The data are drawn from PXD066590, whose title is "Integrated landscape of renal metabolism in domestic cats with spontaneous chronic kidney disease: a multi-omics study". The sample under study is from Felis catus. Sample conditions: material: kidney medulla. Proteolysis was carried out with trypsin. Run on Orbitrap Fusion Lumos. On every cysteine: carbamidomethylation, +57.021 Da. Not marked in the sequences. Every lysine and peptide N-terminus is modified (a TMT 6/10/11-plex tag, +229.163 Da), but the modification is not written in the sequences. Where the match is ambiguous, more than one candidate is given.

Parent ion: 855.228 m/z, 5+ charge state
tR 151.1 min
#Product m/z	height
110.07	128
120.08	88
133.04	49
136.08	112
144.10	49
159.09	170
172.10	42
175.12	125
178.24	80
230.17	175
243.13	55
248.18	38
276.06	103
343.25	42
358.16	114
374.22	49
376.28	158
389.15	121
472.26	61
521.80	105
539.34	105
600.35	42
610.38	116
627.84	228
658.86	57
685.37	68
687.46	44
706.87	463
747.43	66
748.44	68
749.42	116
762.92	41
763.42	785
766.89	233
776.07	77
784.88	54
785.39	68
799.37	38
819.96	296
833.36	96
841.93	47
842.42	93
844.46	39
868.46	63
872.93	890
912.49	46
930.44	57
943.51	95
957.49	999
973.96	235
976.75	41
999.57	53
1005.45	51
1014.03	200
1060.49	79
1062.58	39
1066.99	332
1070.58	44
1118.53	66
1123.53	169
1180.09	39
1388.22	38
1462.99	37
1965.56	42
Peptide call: IMRPTDVPDTGLLCDLLWSDPDKDVQGWGENDR
ID confidence: 99%
Modified residues: only the fixed ones; Theoretical neutral mass: 4271.1033 Da; Explained intensity: 72%; Backbone bonds with an ion: 17 of 32; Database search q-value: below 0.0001; Order not fixed by the main ion series: M2-D6, P8-D9, T10-G11, C14-D15, P21-D22, K23-D24, V25-Q26, G27-D32
What each peak is:
957.49: b_15²⁺
872.93: y_13²⁺
763.42: b_12²⁺
706.87: b_11²⁺
1066.99: y_16²⁺
819.96: b_13²⁺
973.96: y_15²⁺
766.89: y_11²⁺
627.84: b_9²⁺
1014.03: b_16²⁺
230.17: cleaved tag
159.09: immonium W
1123.53: y_17²⁺
175.12: y_1
389.15: int LCD
521.80: b_7²⁺
276.06: int CD
833.36: y_7
943.51: b_6
1060.49: y_9
685.37: int DPDK
472.26: b_6²⁺
930.44: y_14²⁺
133.04: immonium C(cam)
1070.58: b_17²⁺
343.25: b_1
1180.09: y_18²⁺